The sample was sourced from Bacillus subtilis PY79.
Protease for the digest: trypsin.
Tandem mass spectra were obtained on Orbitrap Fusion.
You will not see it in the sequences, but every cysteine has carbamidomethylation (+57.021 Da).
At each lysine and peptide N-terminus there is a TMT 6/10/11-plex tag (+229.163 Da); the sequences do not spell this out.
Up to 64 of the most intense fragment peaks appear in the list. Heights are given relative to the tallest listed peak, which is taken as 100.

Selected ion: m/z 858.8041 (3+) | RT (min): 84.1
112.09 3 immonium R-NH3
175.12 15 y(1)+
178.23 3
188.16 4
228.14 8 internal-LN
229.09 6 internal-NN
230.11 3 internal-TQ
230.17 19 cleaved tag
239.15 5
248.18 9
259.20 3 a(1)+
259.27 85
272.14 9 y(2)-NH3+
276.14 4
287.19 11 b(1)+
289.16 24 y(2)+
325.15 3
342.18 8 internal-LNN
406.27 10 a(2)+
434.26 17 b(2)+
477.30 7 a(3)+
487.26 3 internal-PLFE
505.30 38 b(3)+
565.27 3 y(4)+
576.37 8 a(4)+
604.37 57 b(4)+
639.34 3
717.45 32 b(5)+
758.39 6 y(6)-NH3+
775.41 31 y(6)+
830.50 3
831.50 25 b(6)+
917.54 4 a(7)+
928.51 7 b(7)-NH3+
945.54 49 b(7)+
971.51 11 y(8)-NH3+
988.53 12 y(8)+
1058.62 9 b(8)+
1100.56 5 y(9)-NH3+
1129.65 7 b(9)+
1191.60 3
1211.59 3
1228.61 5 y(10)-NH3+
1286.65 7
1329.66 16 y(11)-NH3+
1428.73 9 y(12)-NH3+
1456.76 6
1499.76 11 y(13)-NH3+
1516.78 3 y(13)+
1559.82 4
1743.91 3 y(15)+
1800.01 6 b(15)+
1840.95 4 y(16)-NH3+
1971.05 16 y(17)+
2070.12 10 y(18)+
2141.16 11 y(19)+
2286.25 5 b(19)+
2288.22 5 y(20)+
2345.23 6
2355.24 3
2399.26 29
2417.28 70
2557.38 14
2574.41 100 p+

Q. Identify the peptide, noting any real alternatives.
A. GFAVLNNIAVTQEGRPLFENR
How sure: secure, 99%

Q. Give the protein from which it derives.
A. Heme-degrading monooxygenase HmoB (hmoB, P38049), residues 65 to 85.

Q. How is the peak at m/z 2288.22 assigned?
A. m/z 2288.22 is assigned as y(20)+, that is, the last 20 residues (FAVLNNIAVTQEGRPLFENR), charge 1+.